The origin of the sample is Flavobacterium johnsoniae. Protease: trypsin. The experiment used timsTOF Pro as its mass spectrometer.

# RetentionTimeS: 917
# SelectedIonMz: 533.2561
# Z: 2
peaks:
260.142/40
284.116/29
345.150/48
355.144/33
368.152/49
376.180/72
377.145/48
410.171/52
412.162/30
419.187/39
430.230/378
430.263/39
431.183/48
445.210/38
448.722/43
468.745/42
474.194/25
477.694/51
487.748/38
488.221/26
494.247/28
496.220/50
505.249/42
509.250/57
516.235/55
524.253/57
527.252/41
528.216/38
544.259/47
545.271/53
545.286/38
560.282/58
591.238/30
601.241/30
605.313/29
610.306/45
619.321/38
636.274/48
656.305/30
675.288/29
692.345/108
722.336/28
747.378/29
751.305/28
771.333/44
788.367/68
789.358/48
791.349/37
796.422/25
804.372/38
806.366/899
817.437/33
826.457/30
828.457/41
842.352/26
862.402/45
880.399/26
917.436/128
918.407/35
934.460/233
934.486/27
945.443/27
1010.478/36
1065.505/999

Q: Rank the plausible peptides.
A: MKDFNPADK
How sure: highly likely, 95%
Lower-ranked matches: n/a

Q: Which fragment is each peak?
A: 260.14 b2, 377.15 int DFN, 430.23 y4, 474.19 int DFNP, 524.25 precursor-18^2+, 636.27 b5, 804.37 b7, 806.37 y7, 917.44 y8-17, 934.46 y8, 1065.51 precursor

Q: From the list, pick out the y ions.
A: y4, y7 and y8.

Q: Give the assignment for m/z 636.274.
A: m/z 636.274 represents b5, namely the first 5 residues (MKDFN), charge 1+.